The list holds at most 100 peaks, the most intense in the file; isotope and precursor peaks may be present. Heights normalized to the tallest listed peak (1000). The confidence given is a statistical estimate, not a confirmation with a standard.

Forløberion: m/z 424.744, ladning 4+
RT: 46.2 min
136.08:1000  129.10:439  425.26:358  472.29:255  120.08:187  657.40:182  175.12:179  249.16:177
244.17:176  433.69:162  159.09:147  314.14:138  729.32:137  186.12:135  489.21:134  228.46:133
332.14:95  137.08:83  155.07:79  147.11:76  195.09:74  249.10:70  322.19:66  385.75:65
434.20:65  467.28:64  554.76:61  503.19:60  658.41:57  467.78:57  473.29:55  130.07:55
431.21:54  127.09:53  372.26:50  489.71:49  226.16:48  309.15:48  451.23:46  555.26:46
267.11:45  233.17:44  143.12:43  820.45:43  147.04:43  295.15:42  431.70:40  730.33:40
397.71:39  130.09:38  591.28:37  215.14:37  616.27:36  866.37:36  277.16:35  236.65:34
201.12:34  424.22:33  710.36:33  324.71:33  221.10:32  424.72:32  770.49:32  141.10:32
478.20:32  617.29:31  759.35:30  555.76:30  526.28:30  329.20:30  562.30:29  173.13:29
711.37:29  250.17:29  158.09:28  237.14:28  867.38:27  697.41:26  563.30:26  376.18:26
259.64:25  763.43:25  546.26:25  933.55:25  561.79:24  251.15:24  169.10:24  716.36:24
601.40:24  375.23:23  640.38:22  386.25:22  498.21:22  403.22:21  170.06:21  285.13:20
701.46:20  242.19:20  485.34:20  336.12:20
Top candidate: NVEHGIIYIGKPSLR (very high, 99%)
Mods: none
Share of listed intensity explained: 33%
Backbone bonds with an ion: 6 of 14
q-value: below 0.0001
Organism: Homo sapiens
Observed mass: 1694.947 Da
Residues whose order the peaks leave open: N1-I7, G10-K11, S13-L14
Interpreted peaks: y1 +R (175.12), y3 +SL (375.23), y4 +P (472.29), y4++ (236.65), y6 +GK (657.40), y6++ (329.20), y7 +I (770.49), y7++ (385.75), y8 +Y (933.55), y8++ (467.28), y1-NH3 (158.09), y6-NH3 (640.38), a2 (186.12), imm. Y (136.08), imm. Y 13C (137.08), y7++ 13C (386.25), y8++ 13C (467.78), y4 13C (473.29), y6 13C (658.41)

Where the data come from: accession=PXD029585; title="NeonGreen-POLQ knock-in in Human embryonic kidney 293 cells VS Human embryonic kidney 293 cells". organism=Homo sapiens. Sample details: strain: HEK-293T; material: nuclear extract; extract: mNeonGreen-Trap immunoprecipitation. Proteolytic enzyme: trypsin. These are HCD spectra acquired on Orbitrap Exploris 480.